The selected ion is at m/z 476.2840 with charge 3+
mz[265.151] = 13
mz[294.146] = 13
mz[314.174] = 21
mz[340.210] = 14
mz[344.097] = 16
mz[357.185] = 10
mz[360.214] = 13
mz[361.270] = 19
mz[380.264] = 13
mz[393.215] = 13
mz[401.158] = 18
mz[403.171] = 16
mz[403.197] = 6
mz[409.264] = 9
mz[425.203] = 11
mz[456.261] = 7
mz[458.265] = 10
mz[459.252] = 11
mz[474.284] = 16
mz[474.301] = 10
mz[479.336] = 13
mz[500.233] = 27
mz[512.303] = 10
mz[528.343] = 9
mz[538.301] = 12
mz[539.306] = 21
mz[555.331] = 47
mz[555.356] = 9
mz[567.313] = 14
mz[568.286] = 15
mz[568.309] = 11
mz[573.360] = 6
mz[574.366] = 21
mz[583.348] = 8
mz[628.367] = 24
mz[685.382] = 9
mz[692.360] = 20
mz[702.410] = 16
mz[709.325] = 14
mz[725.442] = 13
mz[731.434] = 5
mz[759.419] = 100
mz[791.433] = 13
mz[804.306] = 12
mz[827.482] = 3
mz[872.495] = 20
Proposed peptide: KMPVVLGEVDVLK
Estimated probability: 0.99
Other possibilities: nothing close
Modifications: none
Chemical formula: C65H115N15O18S
Share of listed intensity explained: 35%
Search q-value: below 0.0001
Source protein: isocitrate dehydrogenase (NADP(+)) (SAMN05444388_10680, A0A1M5PWA5)
Precursor neutral mass: 1425.830 Da
Ion assignments:
- b4, 456.261
- y4, 474.284
- b5-NH3, 538.301
- b5, 555.331
- y5-H2O, 555.356
- y5, 573.360
- y6-NH3, 685.382
- y6, 702.410
- b7, 725.442
- y7, 759.419
- y8, 872.495

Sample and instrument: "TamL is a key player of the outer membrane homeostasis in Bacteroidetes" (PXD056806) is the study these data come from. Biological source: Flavobacterium johnsoniae. Experimental condition: medium: CYE medium. Digestion of the proteins employed trypsin. Acquisition was done on timsTOF Pro.